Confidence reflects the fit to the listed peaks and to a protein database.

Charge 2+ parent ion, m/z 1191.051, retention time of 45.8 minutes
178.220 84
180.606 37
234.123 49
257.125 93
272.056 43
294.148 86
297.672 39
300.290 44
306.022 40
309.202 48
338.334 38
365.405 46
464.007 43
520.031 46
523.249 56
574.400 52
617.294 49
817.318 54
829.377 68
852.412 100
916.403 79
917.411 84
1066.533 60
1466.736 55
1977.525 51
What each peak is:
* 257.125 = b3
* 294.148 = y2
* 829.377 = y7
* 852.412 = y8-CH4SO
* 916.403 = y8
* 917.411 = y8 iso1
* 1466.736 = y14-CH4SO
Proposed peptides:
1. AANFNEGFATVETISSSFVDM(+15.99)K	0.60
Neutral mass: 2380.087 Da

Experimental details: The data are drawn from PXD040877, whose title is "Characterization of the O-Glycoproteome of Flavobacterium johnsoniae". Sample: Flavobacterium johnsoniae UW101. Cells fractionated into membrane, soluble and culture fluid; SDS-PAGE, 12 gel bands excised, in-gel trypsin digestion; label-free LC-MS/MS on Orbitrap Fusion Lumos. Recorded for this sample: strain: UW101; extract: SDS-PAGE gel bands, trypsin digest. Proteins were subjected to digestion with trypsin. Acquisition was done on Orbitrap Fusion Lumos.